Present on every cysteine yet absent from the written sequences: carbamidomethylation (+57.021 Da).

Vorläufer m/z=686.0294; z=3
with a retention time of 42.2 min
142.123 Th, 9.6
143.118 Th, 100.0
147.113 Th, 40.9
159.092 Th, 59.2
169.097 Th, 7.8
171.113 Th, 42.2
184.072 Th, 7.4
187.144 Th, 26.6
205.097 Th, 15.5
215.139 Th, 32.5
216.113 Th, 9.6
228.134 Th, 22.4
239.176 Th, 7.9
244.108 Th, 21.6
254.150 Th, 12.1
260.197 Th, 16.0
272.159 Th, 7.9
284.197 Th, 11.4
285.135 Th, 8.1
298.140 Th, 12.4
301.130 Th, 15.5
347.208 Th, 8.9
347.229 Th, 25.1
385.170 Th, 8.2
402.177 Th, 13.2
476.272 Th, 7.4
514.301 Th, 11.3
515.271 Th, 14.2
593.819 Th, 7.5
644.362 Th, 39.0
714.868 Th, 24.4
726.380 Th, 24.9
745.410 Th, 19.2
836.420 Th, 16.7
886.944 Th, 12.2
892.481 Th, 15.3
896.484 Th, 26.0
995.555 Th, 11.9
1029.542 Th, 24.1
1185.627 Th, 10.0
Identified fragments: 147.113 = y1 +K; 260.197 = y2 +L; 347.229 = y3 +S; 476.272 = y4 +E; 644.362 = y6 +PA; 745.410 = y7 +T; 892.481 = y8 +F; 1029.542 = y9 +H; 515.271 = y9++; 1185.627 = y11 +GV; 714.868 = y13++ +GW; 836.420 = y15++ +GW; 886.944 = y16++ +T; 171.113 = b2 +GI; 284.197 = b3 +I; 143.118 = a2; 169.097 = int(PA); 187.144 = int(IT-CO); 215.139 = int(IT); 216.113 = int(GW-CO); 244.108 = int(GW); 254.150 = int(ITG-H2O); 272.159 = int(ITG); 285.135 = int(HF); 298.140 = int(PAE); 301.130 = int(GWG); 385.170 = int(PAES); 402.177 = int(TGWG); 159.092 = imm. W
Proposed sequence: GIITGWGWGVHFTPAESLK
Posterior probability: 99%
Modified residues: none
Theoretical neutral mass: 2055.0578 Da
Precursor error: +4.2 ppm
Neutral mass: 2055.066 Da

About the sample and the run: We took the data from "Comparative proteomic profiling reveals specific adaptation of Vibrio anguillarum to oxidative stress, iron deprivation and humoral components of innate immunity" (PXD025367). Cultures in LB with 2% salt (LBs20) at 25°C harvested at several OD600 values or grown in M9va with salmon serum; pellet and secretome separated, bead homogenization, TCA precipitation, trypsin digestion, nanoLC-MS/MS on Ultimate 3000 with Q Exactive. Recorded for this sample: organism: Vibrio anguillarum. Digestion of the proteins employed trypsin. Measured on Q Exactive (HCD).